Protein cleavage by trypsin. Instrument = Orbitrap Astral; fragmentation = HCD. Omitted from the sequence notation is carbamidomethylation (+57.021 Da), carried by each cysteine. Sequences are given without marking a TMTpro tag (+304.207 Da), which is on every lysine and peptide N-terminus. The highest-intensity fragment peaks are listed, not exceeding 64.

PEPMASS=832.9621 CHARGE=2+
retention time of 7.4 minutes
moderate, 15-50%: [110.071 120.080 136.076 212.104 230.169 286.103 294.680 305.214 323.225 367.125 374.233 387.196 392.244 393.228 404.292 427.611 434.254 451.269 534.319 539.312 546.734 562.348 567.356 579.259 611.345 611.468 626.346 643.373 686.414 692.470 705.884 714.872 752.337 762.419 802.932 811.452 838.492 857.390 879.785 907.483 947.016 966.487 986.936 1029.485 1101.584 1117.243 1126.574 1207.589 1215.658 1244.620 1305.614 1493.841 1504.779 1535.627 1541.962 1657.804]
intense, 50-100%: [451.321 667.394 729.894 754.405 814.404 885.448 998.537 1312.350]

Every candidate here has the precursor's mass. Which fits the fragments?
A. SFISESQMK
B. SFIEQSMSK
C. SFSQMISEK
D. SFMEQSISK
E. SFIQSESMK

C, that is, SFSQMISEK. Match counts for b and y ions: 3 for A, 3 for B, 8 for C, 3 for D and 3 for E.

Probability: 0.99
Fragment ions: 451.321 -> y(1); 667.394 -> y(3); 392.244 -> b(1); 539.312 -> b(2); 626.346 -> b(3); 754.405 -> b(4); 885.448 -> b(5); 998.537 -> b(6); 562.348 -> y(2)-H2O; 120.080 -> imm. F; 305.214 -> intact tag